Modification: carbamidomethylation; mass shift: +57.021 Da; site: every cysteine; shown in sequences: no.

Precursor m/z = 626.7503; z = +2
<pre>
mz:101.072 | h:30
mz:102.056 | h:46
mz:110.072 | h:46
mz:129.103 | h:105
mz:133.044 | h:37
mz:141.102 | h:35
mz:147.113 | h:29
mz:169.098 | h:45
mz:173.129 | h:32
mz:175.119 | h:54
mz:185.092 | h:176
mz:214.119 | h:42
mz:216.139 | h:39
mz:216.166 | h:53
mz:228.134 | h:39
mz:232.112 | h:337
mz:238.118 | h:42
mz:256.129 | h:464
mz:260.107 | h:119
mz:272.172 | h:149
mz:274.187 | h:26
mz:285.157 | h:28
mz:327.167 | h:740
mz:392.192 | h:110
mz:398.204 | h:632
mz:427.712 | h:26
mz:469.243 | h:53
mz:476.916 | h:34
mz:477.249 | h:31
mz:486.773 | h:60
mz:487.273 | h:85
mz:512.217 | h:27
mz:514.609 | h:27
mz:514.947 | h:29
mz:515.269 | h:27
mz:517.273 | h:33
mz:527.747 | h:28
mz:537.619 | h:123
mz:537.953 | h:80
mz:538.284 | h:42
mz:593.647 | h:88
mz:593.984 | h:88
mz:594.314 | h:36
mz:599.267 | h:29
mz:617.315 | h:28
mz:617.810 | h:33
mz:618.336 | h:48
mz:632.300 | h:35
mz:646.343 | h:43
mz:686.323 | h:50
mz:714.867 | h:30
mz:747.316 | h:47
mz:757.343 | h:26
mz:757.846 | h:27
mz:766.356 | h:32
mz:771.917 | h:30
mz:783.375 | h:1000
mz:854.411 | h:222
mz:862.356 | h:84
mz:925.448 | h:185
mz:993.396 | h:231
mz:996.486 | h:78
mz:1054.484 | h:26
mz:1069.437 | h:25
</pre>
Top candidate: CVMDDDNEVR
Match confidence: near certain, 99%
Modified residues: only the fixed ones | Chemical formula: C47H77N15O21S2 | Theoretical neutral mass: 1251.4860 Da | Explained intensity: 15% | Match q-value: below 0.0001 | Protein: Coatomer subunit gamma-1 (Copg1, Q9QZE5) | Taxon: Mus musculus | Residues the ladder does not order: C1-V2, N7-E8
Fragment matches:
102.056 imm. E
133.044 a1
175.119 y1
232.112 a2
260.107 b2
274.187 y2
517.273 y4
632.300 y5
862.356 y7
993.396 y8

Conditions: Organism of origin: Mus musculus. The sample: genotype: wild type; health: healthy. Proteolysis: trypsin. Recorded with HCD fragmentation (instrument: Q Exactive HF-X).